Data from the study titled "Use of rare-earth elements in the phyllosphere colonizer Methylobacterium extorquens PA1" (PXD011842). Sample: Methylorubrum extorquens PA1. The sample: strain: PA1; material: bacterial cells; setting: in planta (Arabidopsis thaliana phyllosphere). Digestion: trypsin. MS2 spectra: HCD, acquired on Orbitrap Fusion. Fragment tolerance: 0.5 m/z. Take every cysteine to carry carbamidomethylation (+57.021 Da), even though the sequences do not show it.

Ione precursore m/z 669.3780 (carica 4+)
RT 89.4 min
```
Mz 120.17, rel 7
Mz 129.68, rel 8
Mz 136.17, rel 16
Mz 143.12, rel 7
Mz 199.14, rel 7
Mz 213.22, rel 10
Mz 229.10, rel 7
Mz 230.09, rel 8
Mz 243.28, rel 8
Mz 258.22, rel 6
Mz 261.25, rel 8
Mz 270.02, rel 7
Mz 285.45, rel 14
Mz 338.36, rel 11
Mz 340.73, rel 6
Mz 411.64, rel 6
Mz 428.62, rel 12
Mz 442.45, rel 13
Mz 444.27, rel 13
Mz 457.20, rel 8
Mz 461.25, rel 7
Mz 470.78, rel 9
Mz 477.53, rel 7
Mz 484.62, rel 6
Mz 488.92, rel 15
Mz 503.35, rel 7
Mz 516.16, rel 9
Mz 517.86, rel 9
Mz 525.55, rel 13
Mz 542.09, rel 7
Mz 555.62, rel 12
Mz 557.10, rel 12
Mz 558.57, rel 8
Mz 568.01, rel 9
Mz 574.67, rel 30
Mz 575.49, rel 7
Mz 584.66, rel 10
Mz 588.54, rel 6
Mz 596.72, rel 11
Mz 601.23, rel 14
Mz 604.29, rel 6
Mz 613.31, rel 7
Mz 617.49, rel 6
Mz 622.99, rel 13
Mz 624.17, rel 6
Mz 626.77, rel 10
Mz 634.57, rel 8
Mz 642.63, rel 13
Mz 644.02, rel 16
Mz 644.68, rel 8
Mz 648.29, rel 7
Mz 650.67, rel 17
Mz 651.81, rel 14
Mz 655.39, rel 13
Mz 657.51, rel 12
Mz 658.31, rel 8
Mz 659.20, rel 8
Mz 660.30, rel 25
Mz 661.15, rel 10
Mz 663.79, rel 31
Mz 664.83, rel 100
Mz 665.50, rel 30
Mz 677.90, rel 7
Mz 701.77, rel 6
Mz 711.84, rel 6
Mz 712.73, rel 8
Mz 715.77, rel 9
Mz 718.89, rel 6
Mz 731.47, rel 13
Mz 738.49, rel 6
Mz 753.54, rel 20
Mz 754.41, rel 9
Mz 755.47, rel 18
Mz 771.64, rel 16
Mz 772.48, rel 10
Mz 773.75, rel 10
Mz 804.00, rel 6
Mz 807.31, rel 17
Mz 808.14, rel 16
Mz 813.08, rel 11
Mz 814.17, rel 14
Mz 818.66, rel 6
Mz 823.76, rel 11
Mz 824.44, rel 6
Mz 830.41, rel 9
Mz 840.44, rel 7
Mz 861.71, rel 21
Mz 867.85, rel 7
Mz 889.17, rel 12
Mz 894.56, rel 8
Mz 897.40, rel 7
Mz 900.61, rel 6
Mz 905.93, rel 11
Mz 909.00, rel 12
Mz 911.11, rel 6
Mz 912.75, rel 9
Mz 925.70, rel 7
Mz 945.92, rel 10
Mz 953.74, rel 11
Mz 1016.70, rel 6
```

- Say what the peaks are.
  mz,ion
588.54,y5
488.92,y9^2
655.39,y12^2 +DFA
711.84,y13^2 +I
755.47,y14^2 +S
813.08,y15^2 +D
861.71,y16^2 +P
213.22,b2 +VI
753.54,b7
626.77,b12^2
258.22,y2-NH3
664.83,precursor-H2O^4
120.17,immonium F
754.41,b7 M+1

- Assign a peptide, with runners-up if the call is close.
  - VIRDVIGLSPDSIDFAGMSLIVTKK (confidence 0.99)

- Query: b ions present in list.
  b2, b7 and b12.

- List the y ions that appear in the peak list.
  y5, y9, y12, y13, y14, y15 and y16.

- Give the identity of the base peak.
  The peak at m/z 664.83 belongs to precursor-H2O^4, i.e. the whole peptide after loss of water.

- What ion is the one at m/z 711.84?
  What appears at m/z 711.84 is y13^2, namely the last 13 residues (IDFAGMSLIVTKK), charge 2+.